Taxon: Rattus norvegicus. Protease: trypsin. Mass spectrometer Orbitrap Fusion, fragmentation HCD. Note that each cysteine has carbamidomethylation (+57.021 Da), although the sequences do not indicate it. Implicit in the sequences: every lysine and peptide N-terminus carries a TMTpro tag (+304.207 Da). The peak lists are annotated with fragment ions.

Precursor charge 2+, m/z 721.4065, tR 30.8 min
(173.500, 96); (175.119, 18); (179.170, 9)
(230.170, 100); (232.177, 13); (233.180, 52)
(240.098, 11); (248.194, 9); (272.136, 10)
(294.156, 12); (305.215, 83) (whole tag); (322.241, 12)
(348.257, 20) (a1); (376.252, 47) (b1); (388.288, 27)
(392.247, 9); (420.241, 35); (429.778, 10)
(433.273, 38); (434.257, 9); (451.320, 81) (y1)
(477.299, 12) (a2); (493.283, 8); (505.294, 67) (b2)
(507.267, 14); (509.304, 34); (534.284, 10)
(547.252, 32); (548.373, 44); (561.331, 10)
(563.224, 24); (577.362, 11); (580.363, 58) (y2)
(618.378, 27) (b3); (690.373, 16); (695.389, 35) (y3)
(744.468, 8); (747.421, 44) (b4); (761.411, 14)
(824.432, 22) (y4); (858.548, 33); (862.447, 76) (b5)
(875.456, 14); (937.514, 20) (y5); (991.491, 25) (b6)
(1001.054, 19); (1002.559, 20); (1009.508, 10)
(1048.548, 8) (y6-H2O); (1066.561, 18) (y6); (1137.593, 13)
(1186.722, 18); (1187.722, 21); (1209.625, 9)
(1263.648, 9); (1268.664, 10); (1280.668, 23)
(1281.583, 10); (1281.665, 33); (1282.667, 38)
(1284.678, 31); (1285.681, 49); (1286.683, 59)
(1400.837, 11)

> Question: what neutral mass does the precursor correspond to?
1440.798 Da = 2 × (m/z − 1.00728).

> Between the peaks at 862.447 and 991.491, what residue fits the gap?
That is a gap of 129.044, so it matches glutamate (E) (residue mass 129.043).

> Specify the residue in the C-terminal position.
Lysine, symbol K.

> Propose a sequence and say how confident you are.
AELEDEK, probability 0.99

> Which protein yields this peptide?
Neuronal pentraxin-2 (Nptx2, P97738), residues 179 to 185 (other genes whose proteins hold it: 2).

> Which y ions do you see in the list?
y1, y2, y3, y4, y5 and y6.